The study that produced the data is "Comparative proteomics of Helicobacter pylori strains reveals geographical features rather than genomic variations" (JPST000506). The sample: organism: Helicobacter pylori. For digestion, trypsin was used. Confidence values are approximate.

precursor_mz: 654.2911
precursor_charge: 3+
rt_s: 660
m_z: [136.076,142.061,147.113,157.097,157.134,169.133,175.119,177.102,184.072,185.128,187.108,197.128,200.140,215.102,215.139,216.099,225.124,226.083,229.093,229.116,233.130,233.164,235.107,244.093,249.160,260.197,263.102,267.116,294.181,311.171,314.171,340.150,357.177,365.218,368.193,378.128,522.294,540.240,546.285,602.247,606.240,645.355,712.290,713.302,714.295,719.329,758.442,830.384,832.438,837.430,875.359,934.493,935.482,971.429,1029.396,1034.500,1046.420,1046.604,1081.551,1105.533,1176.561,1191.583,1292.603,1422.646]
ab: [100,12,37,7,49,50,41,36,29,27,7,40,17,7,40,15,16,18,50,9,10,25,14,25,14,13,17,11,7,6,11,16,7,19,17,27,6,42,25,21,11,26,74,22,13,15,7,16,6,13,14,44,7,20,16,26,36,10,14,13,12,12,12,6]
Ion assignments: 175.119 [y1 +R], 540.240 [y4 +SYD], 712.290 [y6 +GD], 875.359 [y7 +Y], 1046.420 [y9 +GN], 719.329 [b6], 1029.396 [y9-NH3], 225.124 [b2-H2O], 340.150 [b3-H2O], 602.247 [b5-H2O], 215.139 [a2], 368.193 [internal PVGN], 378.128 [internal DFD], 136.076 [immonium Y]
Putative IDs:
- ELDFDVPVGNYGDSYDR (prob. 90%)
Mods: none; Chemical formula: C86H121N21O32; Calculated mass: 1959.8487 Da; Matched intensity: 34%; Bond coverage: 6 of 16; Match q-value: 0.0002; Source protein: NADH-quinone oxidoreductase subunit D (nuoD, O25853); Residues: 257-273; Species: Helicobacter pylori; Measured neutral mass: 1959.851 Da; Order not fixed by the main ion series: E1-V6, P7-V8, G9-N10, G12-D13, S14-D16